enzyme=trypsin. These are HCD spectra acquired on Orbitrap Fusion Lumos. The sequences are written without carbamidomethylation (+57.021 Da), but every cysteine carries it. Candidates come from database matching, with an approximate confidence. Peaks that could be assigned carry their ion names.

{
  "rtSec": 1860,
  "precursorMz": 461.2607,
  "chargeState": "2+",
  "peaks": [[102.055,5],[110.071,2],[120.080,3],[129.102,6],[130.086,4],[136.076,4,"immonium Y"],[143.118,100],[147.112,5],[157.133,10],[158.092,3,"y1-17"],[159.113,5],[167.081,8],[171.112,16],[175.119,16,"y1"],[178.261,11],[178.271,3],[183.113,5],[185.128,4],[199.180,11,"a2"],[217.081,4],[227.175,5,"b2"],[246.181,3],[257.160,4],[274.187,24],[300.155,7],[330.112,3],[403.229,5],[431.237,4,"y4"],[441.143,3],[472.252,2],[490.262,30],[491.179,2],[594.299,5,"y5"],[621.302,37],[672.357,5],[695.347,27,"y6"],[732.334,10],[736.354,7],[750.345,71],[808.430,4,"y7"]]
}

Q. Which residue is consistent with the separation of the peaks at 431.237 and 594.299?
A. Between the peaks lies a gap of 163.062, matching tyrosine (Y), for which the residue mass is 163.063.

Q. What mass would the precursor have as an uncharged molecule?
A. 920.507 Da, calculated as (m/z − 1.00728) × 2.

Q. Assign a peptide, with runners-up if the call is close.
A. LLTYNAAR
Certainty: confident
Probably co-isolated: GIEMSEVR/2 at m/z 460.73, with b2 171.112, y2 274.187, b3 300.155, y3 403.229, y4 490.262, y5 621.302, y6 750.345